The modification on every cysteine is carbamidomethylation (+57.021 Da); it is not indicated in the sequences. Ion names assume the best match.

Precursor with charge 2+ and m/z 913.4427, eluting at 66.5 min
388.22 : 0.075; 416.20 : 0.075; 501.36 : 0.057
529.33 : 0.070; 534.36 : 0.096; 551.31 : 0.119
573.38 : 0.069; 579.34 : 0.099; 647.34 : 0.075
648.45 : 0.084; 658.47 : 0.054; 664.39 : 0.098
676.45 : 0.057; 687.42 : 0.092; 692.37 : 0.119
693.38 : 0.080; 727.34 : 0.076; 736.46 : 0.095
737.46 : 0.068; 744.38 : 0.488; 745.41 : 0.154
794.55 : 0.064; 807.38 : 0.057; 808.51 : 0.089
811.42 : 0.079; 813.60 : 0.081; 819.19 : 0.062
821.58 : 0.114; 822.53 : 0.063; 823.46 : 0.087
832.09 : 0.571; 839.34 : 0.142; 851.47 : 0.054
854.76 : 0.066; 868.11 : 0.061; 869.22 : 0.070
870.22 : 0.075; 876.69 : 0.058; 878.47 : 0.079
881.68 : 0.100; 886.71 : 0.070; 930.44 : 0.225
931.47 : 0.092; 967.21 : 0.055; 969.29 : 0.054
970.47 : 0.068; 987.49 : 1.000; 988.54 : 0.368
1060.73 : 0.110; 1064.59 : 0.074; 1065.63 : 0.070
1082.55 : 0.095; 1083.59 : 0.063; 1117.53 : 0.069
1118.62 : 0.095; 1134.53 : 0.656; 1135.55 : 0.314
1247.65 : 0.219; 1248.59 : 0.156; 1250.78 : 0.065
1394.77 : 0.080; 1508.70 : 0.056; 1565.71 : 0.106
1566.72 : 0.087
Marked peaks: [(573.38, "y5"), (687.42, "y6"), (744.38, "y7"), (930.44, "y8"), (987.49, "y9"), (1134.53, "y10"), (1247.65, "y11"), (1394.77, "y12"), (1508.70, "y14"), (1565.71, "y15"), (832.09, "y16²⁺"), (579.34, "b6"), (692.37, "b7"), (839.34, "b8"), (1082.55, "b10"), (727.34, "y7-NH3"), (970.47, "y9-NH3"), (1117.53, "y10-NH3"), (878.47, "b9-H2O"), (1064.59, "b10-H2O"), (551.31, "a6"), (664.39, "a7"), (811.42, "a8"), (745.41, "y7 M+1"), (931.47, "y8 M+1"), (988.54, "y9 M+1"), (1083.59, "b10 M+1"), (1135.55, "y10 M+1"), (1248.59, "y11 M+1"), (1566.72, "y15 M+1")]
Match: YPGGGFLFGWGNNGLNR, 0.99
Formula: C85H116N24O22 | Calculated mass: 1824.8696 Da | Error: +0.7 ppm | Bonds covered: 11 of 16 | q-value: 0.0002 | Source protein: Uncharacterized protein (TCDM_14439, V5B330) | Species: Trypanosoma cruzi

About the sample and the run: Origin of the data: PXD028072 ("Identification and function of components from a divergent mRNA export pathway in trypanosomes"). Biological source: Trypanosoma cruzi Dm28c. The sample: strain: Dm28c; genotype: wild type. The peptides result from digestion with trypsin. Acquisition was done on LTQ Orbitrap XL ETD. MS2 resolution: low (0.5 m/z tolerance).